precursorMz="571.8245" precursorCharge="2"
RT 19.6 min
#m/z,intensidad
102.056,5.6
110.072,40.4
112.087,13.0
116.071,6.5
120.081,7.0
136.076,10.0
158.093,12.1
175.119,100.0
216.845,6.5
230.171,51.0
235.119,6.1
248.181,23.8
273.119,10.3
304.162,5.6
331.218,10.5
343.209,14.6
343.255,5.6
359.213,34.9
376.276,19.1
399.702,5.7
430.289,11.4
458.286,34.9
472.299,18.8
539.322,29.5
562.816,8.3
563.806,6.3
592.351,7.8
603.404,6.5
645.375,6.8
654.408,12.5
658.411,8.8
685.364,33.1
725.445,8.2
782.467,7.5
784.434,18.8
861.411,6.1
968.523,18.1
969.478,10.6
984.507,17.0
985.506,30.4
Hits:
  [TMT6plex]-EVPVAGADR (prob. 0.99)
Theoretical neutral mass: 1141.6294 Da
Matched intensity: 57%
Bonds covered: 6 of 8
Protein: BAI1-associated protein 3 (Baiap3, A0ABK0LCH6)
Fragment annotation:
102.056: imm(E)
112.087: imm(R-NH3)
158.093: y1-NH3+
175.119: y1+
230.171: tag ion
273.119: y2-NH3+
331.218: a1+
359.213: b1+
430.289: a2+
458.286: b2+
562.816: prec-H2O++
654.408: b4+
685.364: y7+
725.445: b5+
782.467: b6+
784.434: y8+
968.523: b8+

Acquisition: Sample from Rattus norvegicus. Recorded for this sample: material: adenohypophysis; multiplexed conditions: negative control and GnRH (gonadorelin) treated. Protease: trypsin. Data were collected with HCD fragmentation on Q Exactive HF.